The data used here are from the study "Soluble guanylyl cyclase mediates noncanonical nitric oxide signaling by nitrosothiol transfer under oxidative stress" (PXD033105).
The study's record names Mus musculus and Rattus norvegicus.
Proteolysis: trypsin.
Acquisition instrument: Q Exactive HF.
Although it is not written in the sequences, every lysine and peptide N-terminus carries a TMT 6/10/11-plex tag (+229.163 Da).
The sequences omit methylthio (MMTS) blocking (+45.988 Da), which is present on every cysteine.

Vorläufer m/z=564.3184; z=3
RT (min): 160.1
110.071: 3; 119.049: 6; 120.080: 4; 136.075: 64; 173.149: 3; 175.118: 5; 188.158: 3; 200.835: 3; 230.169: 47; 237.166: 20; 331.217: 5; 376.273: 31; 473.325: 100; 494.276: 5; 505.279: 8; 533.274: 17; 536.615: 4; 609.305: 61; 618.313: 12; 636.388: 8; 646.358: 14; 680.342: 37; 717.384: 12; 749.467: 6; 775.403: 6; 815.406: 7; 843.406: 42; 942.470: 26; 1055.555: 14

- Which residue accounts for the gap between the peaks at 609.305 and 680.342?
  A difference of 71.037 is observed; it matches alanine (A), residue mass 71.037.

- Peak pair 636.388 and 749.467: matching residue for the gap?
  It works out to 113.079, which fits leucine or isoleucine (L/I) (residue mass 113.084).

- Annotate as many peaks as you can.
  {"376.273": "y1 +K", "473.325": "y2 +P", "237.166": "y2++", "636.388": "y3 +Y", "749.467": "y4 +L", "331.217": "b1 +T", "494.276": "b2 +Y", "609.305": "b3 +D", "680.342": "b4 +A", "843.406": "b5 +Y", "942.470": "b6 +V", "1055.555": "b7 +L", "815.406": "a5", "136.075": "imm. Y", "230.169": "tag ion"}

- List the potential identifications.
  TYDAYVLYPK
Estimated confidence: confident, 99%

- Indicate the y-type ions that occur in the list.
  y1, y2, y3 and y4.

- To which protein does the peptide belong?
  Interleukin-1 receptor type 1 (Il1r1, Q02955, Rattus norvegicus), residues 387 to 396.

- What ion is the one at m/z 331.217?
  The ion observed at m/z 331.217 is b1. It represents the first residue (T), charge 1+.